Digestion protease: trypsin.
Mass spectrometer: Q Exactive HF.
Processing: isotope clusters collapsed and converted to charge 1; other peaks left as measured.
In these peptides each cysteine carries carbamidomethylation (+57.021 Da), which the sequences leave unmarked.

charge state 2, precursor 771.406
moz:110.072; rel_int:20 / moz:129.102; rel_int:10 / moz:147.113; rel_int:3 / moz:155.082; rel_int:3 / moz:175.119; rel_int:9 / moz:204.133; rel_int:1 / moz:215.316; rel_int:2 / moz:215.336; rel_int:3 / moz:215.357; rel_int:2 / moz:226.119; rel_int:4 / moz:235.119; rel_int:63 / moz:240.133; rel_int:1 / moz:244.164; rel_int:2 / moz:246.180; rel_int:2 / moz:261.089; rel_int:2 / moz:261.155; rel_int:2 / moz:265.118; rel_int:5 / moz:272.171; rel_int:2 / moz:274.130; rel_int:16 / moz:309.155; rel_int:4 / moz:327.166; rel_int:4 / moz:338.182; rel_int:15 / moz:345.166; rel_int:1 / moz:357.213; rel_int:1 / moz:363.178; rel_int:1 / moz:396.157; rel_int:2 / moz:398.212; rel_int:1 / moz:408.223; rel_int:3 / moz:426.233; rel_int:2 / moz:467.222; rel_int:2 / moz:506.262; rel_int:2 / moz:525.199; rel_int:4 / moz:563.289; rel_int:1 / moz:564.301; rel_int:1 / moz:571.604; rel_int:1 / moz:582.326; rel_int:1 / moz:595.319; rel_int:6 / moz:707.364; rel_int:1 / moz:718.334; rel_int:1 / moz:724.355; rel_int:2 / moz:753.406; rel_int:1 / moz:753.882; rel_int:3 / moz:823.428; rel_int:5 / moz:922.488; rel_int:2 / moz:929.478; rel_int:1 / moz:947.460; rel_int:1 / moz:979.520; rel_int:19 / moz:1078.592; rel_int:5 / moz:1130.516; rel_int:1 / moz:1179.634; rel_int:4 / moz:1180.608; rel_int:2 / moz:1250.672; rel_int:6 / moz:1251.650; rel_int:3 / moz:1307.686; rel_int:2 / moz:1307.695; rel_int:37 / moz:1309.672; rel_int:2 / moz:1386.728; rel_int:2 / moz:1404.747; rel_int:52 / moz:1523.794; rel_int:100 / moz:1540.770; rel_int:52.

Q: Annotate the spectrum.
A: y1 175.119, y2 338.182, y3 467.222, y4 595.319, y5 724.355, y6 823.428, y8 979.520, y9 1078.592, y10 1179.634, y11 1250.672, y12 1307.695, y13 1404.747, b2 235.119, b4 363.178, b6 563.289, y13-H2O 1386.728, b3-H2O 274.130, b4-H2O 345.166, b10-H2O 929.478, PG internal 155.082, PGA internal 226.119, PGAT internal 327.166, VEK internal 357.213, PGATV internal 426.233, immonium H 110.072

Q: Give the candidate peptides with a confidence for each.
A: HPGATVGVVEKEYR
Est. probability: 99%

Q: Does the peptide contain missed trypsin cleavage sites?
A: Yes, 1: after K11.

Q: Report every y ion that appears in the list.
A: y1, y2, y3, y4, y5, y6, y8, y9, y10, y11, y12 and y13.

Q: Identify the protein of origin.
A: Uncharacterized protein (LOC100834027, I1I2E8), residues 214 to 227.

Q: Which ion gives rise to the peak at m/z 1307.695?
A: m/z 1307.695 is assigned as y12, that is, the last 12 residues (GATVGVVEKEYR), charge 1+.